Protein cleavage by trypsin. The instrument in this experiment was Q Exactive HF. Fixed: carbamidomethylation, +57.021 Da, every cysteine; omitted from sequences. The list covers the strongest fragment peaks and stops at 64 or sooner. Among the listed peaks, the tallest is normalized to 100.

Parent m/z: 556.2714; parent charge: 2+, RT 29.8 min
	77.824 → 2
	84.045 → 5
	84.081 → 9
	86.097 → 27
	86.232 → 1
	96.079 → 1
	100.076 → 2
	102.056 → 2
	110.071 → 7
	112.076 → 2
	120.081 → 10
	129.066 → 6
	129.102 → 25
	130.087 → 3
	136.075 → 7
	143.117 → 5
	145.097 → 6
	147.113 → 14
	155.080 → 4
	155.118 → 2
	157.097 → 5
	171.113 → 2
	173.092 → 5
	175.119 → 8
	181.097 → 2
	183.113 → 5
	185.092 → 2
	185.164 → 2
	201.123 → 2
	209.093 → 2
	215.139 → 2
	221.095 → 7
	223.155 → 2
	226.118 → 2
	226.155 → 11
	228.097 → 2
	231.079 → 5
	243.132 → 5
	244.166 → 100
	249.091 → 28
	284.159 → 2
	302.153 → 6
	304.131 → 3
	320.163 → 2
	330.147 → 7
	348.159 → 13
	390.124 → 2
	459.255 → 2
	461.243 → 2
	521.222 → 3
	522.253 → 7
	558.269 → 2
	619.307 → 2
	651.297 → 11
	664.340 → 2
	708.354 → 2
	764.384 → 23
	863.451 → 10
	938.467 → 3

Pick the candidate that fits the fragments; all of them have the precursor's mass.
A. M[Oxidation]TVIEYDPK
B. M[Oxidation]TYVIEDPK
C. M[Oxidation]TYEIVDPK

(A)

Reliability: 0.99
Fragment assignments:
84.045: Imm-E-H2O
84.081: Imm-K-NH3
86.097: Imm-L/I
102.056: Imm-E
129.102: y1-H2O
130.087: y1-NH3
136.075: Imm-Y
147.113: y1
183.113: int(TV-H2O)
185.092: b2-CH4SO
201.123: int(TV)
215.139: int(IE-CO)
221.095: a2
226.155: y2-H2O
231.079: b2-H2O
243.132: int(IE)
244.166: y2
249.091: b2
284.159: b3-CH4SO
320.163: a3
330.147: b3-H2O
348.159: b3
461.243: b4
521.222: int(IEYD)
522.253: y4
651.297: y5
764.384: y6
863.451: y7